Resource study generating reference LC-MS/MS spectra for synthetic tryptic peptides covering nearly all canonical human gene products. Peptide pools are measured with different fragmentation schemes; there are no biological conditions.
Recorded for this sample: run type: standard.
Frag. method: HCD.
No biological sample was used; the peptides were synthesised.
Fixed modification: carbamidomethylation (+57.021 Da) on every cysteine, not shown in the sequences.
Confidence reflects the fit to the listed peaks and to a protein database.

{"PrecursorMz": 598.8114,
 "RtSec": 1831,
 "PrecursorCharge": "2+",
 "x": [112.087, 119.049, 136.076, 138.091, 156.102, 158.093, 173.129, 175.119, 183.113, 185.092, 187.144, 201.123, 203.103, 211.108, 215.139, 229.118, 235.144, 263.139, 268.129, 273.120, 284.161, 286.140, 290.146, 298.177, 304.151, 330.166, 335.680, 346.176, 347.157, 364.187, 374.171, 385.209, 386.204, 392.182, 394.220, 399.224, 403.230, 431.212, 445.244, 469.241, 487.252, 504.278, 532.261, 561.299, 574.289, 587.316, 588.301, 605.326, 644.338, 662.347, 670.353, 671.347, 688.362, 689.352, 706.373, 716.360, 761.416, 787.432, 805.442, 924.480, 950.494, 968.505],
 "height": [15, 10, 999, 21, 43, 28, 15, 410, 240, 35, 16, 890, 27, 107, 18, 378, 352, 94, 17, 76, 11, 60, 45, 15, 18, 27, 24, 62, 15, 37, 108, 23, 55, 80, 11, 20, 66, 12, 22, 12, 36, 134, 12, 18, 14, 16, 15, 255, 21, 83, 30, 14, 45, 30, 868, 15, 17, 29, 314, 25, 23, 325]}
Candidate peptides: {"EVYVTTTLDR": 0.99}
Mods: none
Formula: C52H85N13O19
Monoisotopic mass: 1195.6085 Da
Neutral mass: 1195.608 Da
Order not fixed by the main ion series: E1-V2
Assigned peaks: 112.09 -> imm(R-NH3) | 136.08 -> imm(Y) | 158.09 -> y1-NH3 | 175.12 -> y1 | 185.09 -> internal-TT-H2O | 187.14 -> internal-TL-CO | 201.12 -> a2 | 203.10 -> internal-TT | 211.11 -> b2-H2O | 215.14 -> internal-TL | 229.12 -> b2 | 235.14 -> internal-VY-CO | 263.14 -> internal-VY | 273.12 -> y2-NH3 | 286.14 -> internal-TTT-H2O | 290.15 -> y2 | 304.15 -> internal-TTT | 330.17 -> internal-TLD | 364.19 -> a3 | 374.17 -> b3-H2O | 386.20 -> y3-NH3 | 392.18 -> b3 | 394.22 -> y7-H2O 2+ | 403.23 -> y3 | 431.21 -> internal-TTLD | 487.25 -> y4-NH3 | 504.28 -> y4 | 574.29 -> b5-H2O | 587.32 -> y5-H2O | 588.30 -> y5-NH3 | 605.33 -> y5 | 688.36 -> y6-H2O | 689.35 -> y6-NH3 | 706.37 -> y6 | 787.43 -> y7-H2O | 805.44 -> y7 | 950.49 -> y8-H2O | 968.51 -> y8